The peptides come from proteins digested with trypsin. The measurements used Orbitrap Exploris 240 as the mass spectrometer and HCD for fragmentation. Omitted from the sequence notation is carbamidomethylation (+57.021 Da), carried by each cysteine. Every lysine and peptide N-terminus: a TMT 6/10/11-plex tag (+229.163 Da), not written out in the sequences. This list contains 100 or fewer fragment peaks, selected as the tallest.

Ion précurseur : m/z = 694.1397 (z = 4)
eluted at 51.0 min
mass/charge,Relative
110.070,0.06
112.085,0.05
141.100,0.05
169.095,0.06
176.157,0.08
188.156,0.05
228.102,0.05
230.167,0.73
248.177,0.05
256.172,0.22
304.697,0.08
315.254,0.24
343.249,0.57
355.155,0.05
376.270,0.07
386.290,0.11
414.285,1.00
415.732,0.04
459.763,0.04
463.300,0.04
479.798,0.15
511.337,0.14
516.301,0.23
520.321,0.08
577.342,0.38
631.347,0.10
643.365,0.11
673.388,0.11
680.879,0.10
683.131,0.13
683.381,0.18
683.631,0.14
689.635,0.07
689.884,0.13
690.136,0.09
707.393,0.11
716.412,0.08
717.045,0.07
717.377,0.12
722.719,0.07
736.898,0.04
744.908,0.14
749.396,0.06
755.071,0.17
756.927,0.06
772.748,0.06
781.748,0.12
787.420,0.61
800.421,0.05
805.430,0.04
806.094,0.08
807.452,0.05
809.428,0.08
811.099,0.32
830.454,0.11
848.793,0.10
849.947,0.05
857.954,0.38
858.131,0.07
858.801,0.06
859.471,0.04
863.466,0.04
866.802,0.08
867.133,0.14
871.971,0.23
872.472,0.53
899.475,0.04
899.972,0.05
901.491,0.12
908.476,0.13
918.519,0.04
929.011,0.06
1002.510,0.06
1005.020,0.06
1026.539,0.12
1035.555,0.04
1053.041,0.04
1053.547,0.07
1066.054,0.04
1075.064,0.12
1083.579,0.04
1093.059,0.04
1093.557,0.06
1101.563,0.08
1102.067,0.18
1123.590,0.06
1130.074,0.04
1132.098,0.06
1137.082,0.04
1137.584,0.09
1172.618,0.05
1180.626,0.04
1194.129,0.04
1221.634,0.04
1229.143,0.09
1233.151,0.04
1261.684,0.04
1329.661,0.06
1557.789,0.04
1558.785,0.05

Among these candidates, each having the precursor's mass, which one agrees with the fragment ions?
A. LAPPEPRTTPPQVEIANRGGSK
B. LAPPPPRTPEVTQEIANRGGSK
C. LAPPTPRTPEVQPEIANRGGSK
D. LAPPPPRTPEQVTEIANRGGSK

D

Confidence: confident
Fragment matches: R-NH3 immonium (112.085); AP-CO internal (141.100); AP internal (169.095); tag ion (230.167); a1 (315.254); b1 (343.249); PEQ internal (355.155); y1 (376.270); a2 (386.290); b2 (414.285); y6-NH3++ (415.732); y7++ (459.763); y2 (463.300); b7++ (479.798); b3 (511.337); y8++ (516.301); y3 (520.321); y4 (577.342); y10++ (631.347); b10++ (643.365); y11++ (680.879); precursor-H2O++++ (689.635); precursor-NH3++++ (689.884); precursor-NH3++++ M+1 (690.136); b11++ (707.393); y5-NH3 (716.412); y18+++ (722.719); y12++ (744.908); y19+++ (755.071); b12++ (756.927); y20+++ (787.420); y13-H2O++ (800.421); b13++ (807.452); y13++ (809.428); y21+++ (811.099); y6-NH3 (830.454); y14++ (857.954); b14-NH3++ (863.466); b14++ (871.971); y15-H2O++ (899.475); y15-NH3++ (899.972); y7-NH3 (901.491); y15++ (908.476); y7 (918.519); y17-NH3++ (1026.539); y18-NH3++ (1075.064); y18++ (1083.579); y19-NH3++ (1123.590); y19++ (1132.098); y20++ (1180.626); y10 (1261.684)